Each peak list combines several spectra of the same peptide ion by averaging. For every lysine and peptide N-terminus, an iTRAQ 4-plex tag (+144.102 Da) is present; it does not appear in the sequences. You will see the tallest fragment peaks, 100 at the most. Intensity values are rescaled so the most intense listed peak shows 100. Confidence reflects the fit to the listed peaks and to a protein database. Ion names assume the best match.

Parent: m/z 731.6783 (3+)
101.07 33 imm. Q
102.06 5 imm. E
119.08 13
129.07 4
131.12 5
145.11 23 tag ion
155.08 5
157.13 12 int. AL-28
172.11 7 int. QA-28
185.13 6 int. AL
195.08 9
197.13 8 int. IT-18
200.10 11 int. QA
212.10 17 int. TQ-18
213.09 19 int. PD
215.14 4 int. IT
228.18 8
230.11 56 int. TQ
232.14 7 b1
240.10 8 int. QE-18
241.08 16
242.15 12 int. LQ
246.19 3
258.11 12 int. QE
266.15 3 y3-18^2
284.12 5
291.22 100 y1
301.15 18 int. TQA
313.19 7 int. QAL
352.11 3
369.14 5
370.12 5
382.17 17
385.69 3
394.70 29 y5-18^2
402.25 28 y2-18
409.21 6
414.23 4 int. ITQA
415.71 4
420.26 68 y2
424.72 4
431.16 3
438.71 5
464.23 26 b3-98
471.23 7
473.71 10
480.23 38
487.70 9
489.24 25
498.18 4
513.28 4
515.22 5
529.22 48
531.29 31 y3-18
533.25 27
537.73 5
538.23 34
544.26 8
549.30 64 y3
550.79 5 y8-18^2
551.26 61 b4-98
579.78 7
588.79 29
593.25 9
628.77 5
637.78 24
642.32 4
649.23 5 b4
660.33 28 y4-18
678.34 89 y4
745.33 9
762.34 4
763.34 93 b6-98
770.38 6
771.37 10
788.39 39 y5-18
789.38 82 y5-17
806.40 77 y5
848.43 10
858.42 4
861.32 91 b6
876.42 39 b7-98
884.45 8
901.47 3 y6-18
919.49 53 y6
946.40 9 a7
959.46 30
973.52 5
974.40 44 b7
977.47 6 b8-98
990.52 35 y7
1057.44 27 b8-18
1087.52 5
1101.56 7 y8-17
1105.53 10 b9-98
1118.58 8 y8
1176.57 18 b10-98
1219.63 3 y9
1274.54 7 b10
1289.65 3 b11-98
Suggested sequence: SYS[Phospho]SPDITQALQEEEK
Match probability: 55%
Runners-up: SYSS[Phospho]PDITQALQEEEK, 35%; S[Phospho]YSSPDITQALQEEEK, 5%
Protein: Ubiquitin carboxyl-terminal hydrolase 8 (Usp8, Q80U87)

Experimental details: The material is from Mus musculus. Fragmentation method: HCD.